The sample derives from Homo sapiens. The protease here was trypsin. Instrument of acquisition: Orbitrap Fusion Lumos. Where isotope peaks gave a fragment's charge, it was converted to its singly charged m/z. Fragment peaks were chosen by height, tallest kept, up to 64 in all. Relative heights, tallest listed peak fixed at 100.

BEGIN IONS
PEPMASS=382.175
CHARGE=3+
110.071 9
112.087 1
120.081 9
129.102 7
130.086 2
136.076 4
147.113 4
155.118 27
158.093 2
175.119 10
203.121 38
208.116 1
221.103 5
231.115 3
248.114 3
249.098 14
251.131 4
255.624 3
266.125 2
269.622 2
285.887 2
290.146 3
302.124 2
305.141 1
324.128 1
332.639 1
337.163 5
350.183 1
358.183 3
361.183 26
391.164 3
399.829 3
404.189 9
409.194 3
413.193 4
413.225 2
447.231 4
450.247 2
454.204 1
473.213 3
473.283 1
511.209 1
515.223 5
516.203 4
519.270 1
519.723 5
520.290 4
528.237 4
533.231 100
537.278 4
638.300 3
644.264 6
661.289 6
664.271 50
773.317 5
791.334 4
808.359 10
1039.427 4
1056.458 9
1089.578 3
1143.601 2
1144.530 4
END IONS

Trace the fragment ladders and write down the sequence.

The precursor at m/z 382.175, charge 3+, has a neutral mass of 1143.503 Da.

y series from the C-terminal end, starting value H2O + H+ (19.018):
y1 175.119: +156.101 = R
y2 290.146: +115.027 = a gap consistent with D
y3 404.189: +114.043 = N
y4 533.231: +129.042 = E
y5 661.289: +128.058 = Q
y6 808.359: +147.070 = F
Gap between the last y ion and the whole peptide (MH+): 336.15 = a gap (residues unknown)

Reading, N- to C-terminus: [336.15 Da]FQEN[115.027 Da]R (unresolved stretches are given as masses).

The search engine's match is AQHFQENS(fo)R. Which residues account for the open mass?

336.15 Da is AQH, whose residues add up to 336.155.
115.027 Da is S(fo), whose residues add up to 115.027.
Total: 1143.506 Da calculated, 1143.503 Da from the precursor.

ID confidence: 0.90
Matched peaks: 110.07 -> H immonium | 112.09 -> R-NH3 immonium | 120.08 -> F immonium | 158.09 -> y1-NH3 | 175.12 -> y1 | 266.13 -> internal QH | 290.15 -> y2 | 337.16 -> b3 | 404.19 -> y3 | 413.19 -> internal QHF | 473.21 -> y7++ | 515.22 -> y4-H2O | 516.20 -> y4-NH3 | 528.24 -> y8-H2O++ | 533.23 -> y4 | 644.26 -> y5-NH3 | 661.29 -> y5 | 791.33 -> y6-NH3 | 808.36 -> y6 | 1056.46 -> y8-NH3